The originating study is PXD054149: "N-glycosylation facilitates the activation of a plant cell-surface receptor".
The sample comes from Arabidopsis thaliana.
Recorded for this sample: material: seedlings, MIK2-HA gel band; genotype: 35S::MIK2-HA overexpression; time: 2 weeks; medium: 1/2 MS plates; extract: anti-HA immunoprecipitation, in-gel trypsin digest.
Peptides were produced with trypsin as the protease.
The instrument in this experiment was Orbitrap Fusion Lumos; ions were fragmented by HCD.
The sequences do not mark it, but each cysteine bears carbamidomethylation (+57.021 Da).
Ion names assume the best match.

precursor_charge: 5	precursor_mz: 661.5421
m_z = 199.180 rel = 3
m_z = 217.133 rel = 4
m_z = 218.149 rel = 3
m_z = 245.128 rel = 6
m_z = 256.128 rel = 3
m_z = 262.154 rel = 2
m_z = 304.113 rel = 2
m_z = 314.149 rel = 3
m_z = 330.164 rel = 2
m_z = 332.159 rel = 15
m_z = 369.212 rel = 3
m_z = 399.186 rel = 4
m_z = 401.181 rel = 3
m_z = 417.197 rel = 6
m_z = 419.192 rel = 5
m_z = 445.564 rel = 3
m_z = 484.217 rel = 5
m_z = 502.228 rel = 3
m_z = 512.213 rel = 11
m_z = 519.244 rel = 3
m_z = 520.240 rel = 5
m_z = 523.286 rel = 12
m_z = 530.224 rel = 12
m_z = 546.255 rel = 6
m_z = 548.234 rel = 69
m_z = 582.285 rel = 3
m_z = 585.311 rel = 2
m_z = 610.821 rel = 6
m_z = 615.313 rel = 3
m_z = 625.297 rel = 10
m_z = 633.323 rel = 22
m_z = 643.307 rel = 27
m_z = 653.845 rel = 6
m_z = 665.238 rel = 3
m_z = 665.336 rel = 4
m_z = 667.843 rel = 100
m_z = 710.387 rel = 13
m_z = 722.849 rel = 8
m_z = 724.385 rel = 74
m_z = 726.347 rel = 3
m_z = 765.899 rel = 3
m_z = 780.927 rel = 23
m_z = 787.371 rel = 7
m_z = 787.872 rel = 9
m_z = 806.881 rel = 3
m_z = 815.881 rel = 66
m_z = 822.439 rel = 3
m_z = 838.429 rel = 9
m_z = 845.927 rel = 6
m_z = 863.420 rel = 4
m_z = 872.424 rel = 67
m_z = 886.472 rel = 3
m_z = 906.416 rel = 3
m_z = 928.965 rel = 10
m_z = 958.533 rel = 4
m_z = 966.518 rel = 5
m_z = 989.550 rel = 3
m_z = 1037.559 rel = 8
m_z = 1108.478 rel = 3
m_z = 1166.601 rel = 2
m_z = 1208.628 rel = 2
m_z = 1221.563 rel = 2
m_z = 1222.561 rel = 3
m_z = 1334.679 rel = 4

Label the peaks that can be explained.
y2 (218.149); b3 (256.128); b4 (369.212); b13^3+ (445.564); y5 (523.286); b12^2+ (610.821); y12^2+ (665.336); b13^2+ (667.843); y13^2+ (722.849); b14^2+ (724.385); b15^2+ (780.927); y14^2+ (787.371); y14^2+ isotope (787.872); y15-H2O^2+ (806.881); y15^2+ (815.881); y8 (838.429); y16-H2O^2+ (863.420); y16^2+ (872.424); y17^2+ (928.965); y9 (966.518); b9 (989.550); y10 (1037.559); y11 (1166.601); b13 (1334.679)

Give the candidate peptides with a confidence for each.
SPAIVHRDISSGNILLGEDYEAKISDFGTAK (confidence 0.99)